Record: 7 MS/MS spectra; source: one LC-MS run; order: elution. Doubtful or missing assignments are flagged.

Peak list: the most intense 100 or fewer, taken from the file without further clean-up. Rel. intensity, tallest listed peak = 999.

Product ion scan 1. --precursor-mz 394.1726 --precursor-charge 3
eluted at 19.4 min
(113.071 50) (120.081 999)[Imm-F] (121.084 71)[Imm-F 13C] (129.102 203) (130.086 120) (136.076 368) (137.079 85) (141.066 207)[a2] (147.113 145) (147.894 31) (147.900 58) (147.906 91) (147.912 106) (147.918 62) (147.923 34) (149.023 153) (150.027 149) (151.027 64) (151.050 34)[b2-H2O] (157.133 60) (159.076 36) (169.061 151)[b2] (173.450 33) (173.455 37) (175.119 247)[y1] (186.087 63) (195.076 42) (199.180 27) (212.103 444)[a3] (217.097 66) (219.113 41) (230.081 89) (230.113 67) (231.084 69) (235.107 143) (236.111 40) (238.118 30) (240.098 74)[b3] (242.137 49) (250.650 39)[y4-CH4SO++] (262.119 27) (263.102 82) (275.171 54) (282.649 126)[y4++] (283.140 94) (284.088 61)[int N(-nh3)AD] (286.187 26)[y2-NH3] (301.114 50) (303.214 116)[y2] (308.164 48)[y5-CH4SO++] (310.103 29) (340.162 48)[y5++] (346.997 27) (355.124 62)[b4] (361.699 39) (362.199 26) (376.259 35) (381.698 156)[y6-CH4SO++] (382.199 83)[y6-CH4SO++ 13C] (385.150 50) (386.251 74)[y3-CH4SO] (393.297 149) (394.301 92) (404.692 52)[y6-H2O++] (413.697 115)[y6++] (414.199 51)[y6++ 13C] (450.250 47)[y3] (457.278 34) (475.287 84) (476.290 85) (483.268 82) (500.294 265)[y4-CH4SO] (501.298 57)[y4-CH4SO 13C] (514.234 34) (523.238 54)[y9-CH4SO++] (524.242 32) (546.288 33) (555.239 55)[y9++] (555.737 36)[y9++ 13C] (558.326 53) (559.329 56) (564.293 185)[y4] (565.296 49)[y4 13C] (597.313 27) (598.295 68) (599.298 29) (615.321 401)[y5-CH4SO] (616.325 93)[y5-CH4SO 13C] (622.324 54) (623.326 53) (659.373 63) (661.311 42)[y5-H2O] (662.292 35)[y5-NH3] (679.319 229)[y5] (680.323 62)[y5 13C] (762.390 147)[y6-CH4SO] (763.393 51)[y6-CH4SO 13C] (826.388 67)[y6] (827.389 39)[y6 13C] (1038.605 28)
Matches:
1. AN(-nh3)ADFDNM(ox)KR (65%)

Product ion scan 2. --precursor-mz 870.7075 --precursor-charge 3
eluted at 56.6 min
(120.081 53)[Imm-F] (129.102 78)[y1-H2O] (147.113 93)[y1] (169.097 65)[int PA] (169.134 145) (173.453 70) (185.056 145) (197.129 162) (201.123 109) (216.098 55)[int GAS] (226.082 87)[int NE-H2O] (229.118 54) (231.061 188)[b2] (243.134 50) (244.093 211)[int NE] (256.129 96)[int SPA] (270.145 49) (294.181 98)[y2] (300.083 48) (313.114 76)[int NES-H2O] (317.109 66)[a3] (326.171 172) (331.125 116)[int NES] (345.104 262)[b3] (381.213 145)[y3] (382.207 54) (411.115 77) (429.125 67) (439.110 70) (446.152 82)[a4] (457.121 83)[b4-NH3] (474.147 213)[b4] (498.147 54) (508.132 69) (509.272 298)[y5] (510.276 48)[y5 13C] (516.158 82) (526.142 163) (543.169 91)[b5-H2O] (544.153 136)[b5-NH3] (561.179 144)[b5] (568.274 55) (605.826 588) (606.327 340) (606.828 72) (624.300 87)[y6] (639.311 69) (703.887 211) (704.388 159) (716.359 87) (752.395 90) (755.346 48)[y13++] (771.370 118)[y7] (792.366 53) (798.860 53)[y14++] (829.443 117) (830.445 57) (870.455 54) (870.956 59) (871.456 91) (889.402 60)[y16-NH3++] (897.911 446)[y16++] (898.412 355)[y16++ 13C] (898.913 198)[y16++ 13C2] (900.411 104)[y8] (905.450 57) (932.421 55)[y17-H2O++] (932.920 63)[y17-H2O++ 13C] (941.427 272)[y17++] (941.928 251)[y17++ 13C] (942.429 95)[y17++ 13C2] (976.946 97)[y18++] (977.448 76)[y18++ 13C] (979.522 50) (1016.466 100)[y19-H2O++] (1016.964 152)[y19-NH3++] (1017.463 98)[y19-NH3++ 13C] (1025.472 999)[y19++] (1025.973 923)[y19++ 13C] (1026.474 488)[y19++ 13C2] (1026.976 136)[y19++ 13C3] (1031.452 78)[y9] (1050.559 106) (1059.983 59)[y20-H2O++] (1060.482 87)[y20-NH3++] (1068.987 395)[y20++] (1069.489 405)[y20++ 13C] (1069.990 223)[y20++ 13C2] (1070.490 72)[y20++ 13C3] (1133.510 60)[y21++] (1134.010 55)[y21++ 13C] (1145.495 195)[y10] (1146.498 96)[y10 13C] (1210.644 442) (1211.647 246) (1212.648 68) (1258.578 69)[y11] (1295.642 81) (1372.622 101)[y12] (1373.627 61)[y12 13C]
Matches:
1. N(deam)DNESPASPTSHNINMEFDGASFK (60%)
2. NDN(deam)ESPASPTSHNINMEFDGASFK (35%)
The peaks do not settle the modification site.
From protein: DUF3373 domain-containing protein (SMUL_3260, A0AA86ARK4)

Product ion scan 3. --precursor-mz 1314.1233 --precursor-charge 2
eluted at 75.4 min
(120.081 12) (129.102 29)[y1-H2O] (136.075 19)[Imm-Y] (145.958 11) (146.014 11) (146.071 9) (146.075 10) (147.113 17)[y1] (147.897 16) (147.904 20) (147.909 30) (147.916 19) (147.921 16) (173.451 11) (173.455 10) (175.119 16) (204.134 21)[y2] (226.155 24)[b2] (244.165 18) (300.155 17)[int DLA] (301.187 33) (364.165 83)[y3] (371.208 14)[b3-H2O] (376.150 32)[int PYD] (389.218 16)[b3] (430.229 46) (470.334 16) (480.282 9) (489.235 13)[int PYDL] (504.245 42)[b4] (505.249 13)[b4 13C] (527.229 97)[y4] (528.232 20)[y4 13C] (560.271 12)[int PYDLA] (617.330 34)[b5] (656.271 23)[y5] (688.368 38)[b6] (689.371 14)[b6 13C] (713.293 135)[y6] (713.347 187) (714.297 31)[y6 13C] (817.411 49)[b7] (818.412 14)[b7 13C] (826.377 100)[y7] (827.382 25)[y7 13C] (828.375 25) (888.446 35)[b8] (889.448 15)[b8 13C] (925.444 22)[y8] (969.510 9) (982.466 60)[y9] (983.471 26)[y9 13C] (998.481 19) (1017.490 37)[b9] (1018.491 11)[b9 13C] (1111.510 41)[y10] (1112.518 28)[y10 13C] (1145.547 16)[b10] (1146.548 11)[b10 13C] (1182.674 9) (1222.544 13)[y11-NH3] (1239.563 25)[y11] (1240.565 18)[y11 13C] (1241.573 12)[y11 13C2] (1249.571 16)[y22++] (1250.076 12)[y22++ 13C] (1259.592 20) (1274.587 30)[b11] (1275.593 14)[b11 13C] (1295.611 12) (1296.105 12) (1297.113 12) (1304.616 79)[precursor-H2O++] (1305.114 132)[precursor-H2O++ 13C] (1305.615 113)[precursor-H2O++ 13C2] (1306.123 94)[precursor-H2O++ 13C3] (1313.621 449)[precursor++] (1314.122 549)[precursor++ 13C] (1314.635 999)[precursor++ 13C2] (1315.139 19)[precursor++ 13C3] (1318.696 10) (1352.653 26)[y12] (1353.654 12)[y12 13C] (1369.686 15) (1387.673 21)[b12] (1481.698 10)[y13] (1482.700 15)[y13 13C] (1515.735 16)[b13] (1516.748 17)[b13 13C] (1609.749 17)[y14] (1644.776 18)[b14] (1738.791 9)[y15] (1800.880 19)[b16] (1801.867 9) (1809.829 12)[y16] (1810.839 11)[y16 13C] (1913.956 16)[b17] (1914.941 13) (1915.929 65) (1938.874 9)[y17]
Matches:
1. KPYDLAEAEQELQEGVLGEYC(cam)GK picked at isotope +1 (99%)
From protein: Hydrogenase-4 component C, membrane subunit (hyfC, A0AA86AQ40)
Stretches of unproven order: none

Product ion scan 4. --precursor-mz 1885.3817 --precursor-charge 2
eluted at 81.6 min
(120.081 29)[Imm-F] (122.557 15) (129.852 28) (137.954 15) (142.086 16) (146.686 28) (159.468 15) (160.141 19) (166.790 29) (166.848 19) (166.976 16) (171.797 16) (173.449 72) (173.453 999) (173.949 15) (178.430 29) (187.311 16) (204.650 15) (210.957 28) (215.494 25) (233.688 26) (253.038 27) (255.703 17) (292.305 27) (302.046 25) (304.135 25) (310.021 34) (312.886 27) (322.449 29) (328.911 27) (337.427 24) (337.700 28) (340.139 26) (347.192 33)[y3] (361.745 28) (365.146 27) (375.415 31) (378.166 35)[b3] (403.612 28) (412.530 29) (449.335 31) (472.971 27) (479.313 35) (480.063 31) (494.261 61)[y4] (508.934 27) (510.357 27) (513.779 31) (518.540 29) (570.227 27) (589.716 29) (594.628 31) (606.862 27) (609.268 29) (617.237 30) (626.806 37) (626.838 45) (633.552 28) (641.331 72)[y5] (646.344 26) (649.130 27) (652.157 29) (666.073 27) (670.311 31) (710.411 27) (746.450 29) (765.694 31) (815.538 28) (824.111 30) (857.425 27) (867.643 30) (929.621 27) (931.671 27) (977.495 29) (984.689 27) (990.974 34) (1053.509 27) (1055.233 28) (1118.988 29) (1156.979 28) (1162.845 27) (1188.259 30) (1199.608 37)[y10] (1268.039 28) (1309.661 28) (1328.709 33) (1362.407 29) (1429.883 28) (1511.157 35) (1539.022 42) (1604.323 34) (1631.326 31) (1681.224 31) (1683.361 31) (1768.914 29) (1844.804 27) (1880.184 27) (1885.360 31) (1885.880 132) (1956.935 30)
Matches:
1. TFETEADAAQEVLNGNADGMVYDKPYNAIFFAEK picked at isotope +1 (55%)

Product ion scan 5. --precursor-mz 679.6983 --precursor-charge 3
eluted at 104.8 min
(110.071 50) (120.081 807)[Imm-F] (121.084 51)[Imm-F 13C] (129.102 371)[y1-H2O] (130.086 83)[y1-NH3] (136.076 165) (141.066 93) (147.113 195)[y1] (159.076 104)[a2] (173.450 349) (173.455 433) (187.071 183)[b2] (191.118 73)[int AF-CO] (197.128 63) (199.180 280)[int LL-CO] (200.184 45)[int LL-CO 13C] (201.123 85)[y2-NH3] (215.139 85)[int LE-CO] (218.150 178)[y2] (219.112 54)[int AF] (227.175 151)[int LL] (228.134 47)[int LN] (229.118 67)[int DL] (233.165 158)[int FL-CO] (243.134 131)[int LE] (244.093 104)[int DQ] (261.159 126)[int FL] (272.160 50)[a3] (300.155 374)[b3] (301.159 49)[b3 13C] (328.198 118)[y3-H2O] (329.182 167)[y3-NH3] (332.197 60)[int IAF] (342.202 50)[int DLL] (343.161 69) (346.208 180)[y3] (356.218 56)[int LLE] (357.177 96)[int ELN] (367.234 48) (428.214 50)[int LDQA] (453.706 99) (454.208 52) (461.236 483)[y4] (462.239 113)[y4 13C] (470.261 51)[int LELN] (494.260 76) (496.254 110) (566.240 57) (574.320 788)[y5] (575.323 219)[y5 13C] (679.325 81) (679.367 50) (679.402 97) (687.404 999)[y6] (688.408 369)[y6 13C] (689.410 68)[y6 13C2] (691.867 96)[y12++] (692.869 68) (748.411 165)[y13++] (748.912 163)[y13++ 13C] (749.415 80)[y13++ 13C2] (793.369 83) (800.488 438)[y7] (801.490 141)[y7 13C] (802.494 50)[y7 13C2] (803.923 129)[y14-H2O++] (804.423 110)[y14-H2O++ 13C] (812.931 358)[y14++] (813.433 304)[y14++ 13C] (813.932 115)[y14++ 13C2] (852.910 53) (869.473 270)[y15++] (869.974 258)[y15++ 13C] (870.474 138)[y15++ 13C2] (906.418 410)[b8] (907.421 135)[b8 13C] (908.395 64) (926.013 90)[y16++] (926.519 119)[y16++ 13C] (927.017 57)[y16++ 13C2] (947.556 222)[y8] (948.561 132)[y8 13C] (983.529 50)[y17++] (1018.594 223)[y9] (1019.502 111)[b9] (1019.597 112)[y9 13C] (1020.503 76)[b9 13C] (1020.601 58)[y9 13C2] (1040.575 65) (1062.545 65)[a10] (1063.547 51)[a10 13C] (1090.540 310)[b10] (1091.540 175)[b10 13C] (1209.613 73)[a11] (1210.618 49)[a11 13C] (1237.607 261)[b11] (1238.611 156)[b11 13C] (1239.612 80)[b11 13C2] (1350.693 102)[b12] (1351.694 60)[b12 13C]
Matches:
1. ADLLELNDIAFLLLDQAK plus a sodium ion in place of a proton (+21.982 Da), site not determined (90%)
From protein: Chaperone protein HtpG (htpG, A0AA86AMI3)

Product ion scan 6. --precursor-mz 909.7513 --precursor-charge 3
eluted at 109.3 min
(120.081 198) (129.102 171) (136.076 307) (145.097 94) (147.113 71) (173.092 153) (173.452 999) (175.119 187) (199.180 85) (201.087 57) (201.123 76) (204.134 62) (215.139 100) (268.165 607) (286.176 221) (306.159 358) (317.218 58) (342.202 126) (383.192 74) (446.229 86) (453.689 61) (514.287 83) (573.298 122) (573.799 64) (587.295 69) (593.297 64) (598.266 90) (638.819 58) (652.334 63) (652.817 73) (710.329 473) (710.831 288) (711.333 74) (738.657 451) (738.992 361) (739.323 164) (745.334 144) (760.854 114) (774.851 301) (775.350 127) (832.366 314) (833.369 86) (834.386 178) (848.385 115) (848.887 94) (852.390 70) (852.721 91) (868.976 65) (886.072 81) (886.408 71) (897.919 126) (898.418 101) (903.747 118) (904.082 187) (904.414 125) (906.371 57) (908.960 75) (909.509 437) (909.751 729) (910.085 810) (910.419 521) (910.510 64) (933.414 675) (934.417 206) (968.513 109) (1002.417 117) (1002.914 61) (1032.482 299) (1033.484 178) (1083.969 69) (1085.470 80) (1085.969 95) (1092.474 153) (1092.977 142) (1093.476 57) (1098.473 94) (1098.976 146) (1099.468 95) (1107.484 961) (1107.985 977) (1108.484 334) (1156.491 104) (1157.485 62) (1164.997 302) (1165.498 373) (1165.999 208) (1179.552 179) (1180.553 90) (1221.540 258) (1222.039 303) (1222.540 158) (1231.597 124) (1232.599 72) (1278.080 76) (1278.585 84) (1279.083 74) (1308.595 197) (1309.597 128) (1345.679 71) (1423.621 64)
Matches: no reliable match

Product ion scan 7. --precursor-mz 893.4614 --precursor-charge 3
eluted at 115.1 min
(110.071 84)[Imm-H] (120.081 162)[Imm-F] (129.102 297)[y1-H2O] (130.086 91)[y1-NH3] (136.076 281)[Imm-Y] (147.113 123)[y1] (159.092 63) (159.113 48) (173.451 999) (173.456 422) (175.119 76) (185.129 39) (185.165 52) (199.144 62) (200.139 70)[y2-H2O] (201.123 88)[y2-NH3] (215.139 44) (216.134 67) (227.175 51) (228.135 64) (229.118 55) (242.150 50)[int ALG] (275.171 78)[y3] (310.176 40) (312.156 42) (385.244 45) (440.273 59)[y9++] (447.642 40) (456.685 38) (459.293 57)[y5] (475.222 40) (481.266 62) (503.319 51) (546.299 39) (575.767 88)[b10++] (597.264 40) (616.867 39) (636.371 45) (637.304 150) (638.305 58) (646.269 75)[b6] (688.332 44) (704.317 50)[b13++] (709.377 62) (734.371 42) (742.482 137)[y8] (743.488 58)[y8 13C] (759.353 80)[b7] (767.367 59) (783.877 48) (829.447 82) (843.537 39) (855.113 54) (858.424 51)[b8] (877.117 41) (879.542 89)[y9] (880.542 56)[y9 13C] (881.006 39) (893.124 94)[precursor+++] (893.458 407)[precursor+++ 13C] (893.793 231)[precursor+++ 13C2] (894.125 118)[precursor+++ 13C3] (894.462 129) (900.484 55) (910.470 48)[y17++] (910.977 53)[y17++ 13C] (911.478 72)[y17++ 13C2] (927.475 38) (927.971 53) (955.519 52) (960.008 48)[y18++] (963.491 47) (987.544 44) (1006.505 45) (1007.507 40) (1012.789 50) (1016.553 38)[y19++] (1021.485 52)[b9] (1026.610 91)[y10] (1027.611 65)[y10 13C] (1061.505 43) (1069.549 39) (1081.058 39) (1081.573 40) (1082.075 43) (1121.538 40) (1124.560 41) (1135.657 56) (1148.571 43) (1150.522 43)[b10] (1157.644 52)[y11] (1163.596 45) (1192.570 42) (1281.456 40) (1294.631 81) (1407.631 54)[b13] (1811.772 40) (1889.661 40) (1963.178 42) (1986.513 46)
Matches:
1. DGESKEIVYEAADLMFHALVALGAK picked at isotope +1 (99%)
From protein: Histidine biosynthesis bifunctional protein HisIE (hisI, A0AA86AJ61)
Stretches of unproven order: D1-E6, A11-D13, A18-V20, A21-L22, G23-A24

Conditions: Species in the dataset: Sulfurospirillum multivorans and Sulfurospirillum cavolei NBRC 109482. Recorded for this sample: material: cells; extract: crude extract, short SDS gel cleanup. Peptides were produced with trypsin as the protease. The instrument in this experiment was Orbitrap Fusion; ions were fragmented by HCD.